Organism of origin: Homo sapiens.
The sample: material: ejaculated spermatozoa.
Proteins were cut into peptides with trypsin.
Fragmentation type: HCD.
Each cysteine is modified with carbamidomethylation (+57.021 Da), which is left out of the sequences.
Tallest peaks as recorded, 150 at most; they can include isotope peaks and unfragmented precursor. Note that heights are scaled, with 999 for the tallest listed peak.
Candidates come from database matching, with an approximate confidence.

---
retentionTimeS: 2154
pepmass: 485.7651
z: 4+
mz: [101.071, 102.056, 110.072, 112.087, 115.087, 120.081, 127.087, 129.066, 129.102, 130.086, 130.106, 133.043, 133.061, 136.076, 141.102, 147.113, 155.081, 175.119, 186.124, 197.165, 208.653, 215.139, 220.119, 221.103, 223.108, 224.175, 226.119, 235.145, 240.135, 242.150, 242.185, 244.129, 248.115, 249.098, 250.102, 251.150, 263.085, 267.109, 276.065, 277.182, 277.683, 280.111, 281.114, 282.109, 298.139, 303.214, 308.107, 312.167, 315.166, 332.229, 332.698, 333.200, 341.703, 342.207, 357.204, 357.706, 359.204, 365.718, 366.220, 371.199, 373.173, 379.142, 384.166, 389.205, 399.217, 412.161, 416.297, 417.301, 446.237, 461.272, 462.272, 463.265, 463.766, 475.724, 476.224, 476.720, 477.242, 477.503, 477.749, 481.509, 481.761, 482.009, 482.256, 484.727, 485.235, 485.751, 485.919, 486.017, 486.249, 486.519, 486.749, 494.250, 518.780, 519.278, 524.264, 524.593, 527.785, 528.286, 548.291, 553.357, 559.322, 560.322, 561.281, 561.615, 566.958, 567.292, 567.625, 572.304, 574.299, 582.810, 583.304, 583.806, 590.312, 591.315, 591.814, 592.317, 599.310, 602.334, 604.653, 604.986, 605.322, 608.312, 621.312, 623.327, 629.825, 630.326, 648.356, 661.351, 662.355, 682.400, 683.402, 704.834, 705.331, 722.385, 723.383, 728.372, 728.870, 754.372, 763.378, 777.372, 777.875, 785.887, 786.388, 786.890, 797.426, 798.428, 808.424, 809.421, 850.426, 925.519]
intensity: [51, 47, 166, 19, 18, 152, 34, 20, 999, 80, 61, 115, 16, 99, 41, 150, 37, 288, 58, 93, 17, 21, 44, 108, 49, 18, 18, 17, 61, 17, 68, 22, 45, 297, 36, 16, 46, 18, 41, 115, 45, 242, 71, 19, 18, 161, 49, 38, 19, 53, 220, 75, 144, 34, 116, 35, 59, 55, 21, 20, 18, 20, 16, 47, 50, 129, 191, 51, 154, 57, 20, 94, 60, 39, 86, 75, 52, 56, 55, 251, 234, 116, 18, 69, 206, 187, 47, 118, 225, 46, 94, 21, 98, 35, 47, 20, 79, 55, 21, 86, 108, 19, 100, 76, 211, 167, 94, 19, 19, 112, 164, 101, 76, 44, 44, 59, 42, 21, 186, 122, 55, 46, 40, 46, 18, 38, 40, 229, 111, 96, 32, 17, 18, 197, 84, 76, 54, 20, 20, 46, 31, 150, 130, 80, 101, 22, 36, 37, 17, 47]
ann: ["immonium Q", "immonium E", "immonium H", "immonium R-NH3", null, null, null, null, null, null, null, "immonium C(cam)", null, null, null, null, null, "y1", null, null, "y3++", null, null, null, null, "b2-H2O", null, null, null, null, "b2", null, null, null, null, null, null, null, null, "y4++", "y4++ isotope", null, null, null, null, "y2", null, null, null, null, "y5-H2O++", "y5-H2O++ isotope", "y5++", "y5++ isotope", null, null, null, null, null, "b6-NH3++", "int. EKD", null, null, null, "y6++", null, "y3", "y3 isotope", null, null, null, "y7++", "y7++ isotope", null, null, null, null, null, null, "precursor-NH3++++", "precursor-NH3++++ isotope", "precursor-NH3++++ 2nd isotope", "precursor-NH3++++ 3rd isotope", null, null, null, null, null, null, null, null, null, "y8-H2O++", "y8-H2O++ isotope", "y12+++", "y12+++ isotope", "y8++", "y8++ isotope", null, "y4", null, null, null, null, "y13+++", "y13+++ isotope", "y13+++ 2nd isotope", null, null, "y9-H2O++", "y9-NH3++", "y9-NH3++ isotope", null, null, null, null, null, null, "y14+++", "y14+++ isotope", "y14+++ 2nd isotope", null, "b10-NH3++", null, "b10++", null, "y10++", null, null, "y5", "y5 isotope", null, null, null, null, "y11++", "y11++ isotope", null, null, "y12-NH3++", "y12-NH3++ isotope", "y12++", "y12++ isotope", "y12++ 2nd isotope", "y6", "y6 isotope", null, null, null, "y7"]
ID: KLKDCLQEKDEHIKR
Certainty: 99%
PTMs: only the fixed ones
Chemical formula: C82H142N26O26S
Calculated mass: 1939.0309 Da
Bonds covered: 13 of 14
Protein: Leucine-rich repeat and coiled-coil domain-containing protein 1 (LRRCC1, Q9C099)
Protein positions: 828-842
Protein's organism: Homo sapiens